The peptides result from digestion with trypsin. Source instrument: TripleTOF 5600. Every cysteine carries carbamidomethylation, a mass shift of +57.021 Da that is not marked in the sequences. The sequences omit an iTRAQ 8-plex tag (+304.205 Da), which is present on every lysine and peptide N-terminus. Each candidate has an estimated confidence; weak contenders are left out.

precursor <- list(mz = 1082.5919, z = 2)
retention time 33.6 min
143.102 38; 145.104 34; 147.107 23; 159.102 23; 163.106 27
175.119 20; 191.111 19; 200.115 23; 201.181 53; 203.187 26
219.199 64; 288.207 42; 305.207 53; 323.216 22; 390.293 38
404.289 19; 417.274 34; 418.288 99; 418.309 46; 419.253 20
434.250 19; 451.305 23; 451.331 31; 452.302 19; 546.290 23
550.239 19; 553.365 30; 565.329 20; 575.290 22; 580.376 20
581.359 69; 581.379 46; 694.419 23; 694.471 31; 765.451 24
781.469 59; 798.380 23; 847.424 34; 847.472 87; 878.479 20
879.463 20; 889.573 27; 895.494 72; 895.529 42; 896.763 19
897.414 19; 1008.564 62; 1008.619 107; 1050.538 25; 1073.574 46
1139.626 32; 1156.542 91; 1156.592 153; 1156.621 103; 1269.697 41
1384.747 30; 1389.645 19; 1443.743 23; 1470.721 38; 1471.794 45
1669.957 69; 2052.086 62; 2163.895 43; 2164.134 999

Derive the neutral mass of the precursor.
2163.169 Da, from (m/z − 1.00728) × 2.

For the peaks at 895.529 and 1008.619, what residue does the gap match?
The gap equals 113.090 and corresponds to leucine or isoleucine (L/I), which has a residue mass of 113.084.

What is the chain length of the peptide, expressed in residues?
Residue count: 16.

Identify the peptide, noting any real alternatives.
IYISNLPPDVTTEELR (almost certain)

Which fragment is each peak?
ion	m/z
y1	175.119
y2	288.207
y4	546.290
a2	553.365
b2	581.359
b4	781.469
b5-NH3	878.479
b5	895.529
b6	1008.619
precursor-H2O²⁺	1073.574
y10	1156.592
y13	1470.721